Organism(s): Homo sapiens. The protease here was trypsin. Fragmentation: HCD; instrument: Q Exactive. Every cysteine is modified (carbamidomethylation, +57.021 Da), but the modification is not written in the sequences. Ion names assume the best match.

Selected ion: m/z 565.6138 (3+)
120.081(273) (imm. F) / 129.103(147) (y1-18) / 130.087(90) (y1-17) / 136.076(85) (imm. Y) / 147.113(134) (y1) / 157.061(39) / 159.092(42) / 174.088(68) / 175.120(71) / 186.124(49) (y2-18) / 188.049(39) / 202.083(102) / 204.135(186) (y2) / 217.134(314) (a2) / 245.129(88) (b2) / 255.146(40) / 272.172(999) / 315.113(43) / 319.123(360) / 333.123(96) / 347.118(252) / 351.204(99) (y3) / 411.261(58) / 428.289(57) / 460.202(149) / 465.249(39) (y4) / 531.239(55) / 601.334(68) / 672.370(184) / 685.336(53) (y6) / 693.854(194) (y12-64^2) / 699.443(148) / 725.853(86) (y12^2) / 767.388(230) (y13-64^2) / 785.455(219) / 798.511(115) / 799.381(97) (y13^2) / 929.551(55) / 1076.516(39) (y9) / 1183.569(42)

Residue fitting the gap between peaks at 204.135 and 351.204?
Difference 147.069, in line with phenylalanine (F) (residue mass 147.068).

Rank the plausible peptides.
{"PFAM[Oxidation]RPFFGYNFGK": "90%", "PFAMRP[Oxidation]FFGYNFGK": "10%"}

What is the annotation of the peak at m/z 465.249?
At m/z 465.249: y4, corresponding to the last 4 residues (NFGK), charge 1+.